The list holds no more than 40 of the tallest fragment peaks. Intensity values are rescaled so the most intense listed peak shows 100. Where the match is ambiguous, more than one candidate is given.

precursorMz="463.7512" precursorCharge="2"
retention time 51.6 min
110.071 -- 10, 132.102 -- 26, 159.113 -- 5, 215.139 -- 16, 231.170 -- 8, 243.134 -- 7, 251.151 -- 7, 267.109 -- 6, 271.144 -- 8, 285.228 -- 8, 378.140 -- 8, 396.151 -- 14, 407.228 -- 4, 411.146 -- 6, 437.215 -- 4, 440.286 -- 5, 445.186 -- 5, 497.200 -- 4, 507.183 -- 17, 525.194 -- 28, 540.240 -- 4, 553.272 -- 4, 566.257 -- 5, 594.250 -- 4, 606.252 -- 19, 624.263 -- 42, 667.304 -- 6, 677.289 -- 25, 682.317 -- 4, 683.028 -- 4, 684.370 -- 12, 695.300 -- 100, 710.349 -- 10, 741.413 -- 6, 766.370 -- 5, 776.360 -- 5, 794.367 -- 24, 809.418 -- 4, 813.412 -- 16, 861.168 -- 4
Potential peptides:
- IENTSHLL, probability 0.65
- LESQSHLL, probability 0.30
Explained peaks, assuming the first:
ion	m/z
y1 +L	132.102
y6	684.370
y7 +E	813.412
b2 +IE	243.134
b6	682.317
a2	215.139
immonium H	110.071

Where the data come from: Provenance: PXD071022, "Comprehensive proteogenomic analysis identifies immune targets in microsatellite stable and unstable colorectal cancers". The analysed material came from Homo sapiens. The sample: material: primary tumor tissue (large intestine); clinical group: colorectal adenocarcinoma; extract: HLA class I peptides (W6/32 immunoprecipitation). The workflow contained no protease digestion step. Instrument | Orbitrap Ascend.